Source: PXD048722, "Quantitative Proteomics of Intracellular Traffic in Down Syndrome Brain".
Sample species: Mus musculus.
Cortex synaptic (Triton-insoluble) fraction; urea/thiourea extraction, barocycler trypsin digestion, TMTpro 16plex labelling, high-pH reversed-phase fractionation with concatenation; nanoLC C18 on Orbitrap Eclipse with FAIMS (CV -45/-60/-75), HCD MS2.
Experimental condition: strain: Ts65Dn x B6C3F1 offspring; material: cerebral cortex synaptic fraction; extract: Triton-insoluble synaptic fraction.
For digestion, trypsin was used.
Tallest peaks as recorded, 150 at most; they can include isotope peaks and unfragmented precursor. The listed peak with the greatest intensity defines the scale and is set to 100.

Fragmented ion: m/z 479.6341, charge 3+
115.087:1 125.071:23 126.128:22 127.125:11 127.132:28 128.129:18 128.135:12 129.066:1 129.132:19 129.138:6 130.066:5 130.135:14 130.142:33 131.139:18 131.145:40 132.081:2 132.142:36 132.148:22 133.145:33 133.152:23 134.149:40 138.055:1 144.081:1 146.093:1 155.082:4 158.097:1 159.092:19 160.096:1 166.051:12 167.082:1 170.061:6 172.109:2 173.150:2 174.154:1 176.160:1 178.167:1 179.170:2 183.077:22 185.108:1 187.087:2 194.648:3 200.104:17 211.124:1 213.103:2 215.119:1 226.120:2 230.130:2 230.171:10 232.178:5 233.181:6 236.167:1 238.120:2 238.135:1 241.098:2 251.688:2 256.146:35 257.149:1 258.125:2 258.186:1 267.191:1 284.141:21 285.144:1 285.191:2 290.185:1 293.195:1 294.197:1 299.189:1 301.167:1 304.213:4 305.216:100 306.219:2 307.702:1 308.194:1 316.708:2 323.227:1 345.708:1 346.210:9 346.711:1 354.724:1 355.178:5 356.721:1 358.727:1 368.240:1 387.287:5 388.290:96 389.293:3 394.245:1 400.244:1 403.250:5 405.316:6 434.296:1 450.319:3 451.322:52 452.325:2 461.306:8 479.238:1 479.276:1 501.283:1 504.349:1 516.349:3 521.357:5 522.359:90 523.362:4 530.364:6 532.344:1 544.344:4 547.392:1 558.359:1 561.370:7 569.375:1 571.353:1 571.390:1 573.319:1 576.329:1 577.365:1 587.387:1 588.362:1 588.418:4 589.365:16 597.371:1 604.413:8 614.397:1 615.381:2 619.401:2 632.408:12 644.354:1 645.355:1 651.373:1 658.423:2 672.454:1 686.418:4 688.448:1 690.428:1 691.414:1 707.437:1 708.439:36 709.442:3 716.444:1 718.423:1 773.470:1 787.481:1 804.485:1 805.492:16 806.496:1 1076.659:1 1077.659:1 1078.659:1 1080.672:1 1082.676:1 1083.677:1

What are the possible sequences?
AQK[TMTpro]PWAK[TMTpro]
How sure: almost certain, 98%
Also possible: none found

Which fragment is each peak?
- reporter ion, 126.128
- reporter ion, 127.125
- reporter ion, 127.132
- reporter ion, 128.129
- reporter ion, 128.135
- reporter ion, 129.132
- reporter ion, 129.138
- reporter ion, 130.135
- reporter ion, 130.142
- reporter ion, 131.139
- reporter ion, 131.145
- reporter ion, 132.142
- reporter ion, 132.148
- reporter ion, 133.145
- reporter ion, 133.152
- reporter ion, 134.149
- imm(W), 159.092
- imm(W) isotope, 160.096
- a2, 172.109
- b2-NH3, 183.077
- b2, 200.104
- int WA-CO, 230.130
- int PW-CO, 256.146
- int PW-CO isotope, 257.149
- int WA, 258.125
- int PW, 284.141
- int PW isotope, 285.144
- cleaved tag, 305.216
- cleaved tag isotope, 306.219
- b3-H2O^2, 307.702
- b3-NH3^2, 308.194
- b3^2, 316.708
- y3-NH3^2, 346.210
- y3-NH3^2 isotope, 346.711
- y3^2, 354.724
- int PWA, 355.178
- b4-NH3^2, 356.721
- y4^2, 403.250
- y1-NH3, 434.296
- y1, 451.322
- y1 isotope, 452.325
- y2-H2O, 504.349
- y2, 522.359
- y2 isotope, 523.362
- int K[TMTpro]P, 530.364
- int QK[TMTpro], 561.370
- a3, 604.413
- b3-H2O, 614.397
- b3-NH3, 615.381
- y5^2, 619.401
- b3, 632.408
- int QK[TMTpro]P, 658.423
- y3-H2O, 690.428
- y3-NH3, 691.414
- y3, 708.439
- y3 isotope, 709.442
- int K[TMTpro]PW, 716.444
- y4-H2O, 787.481
- y4, 805.492
- y4 isotope, 806.496

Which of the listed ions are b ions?
b2 and b3.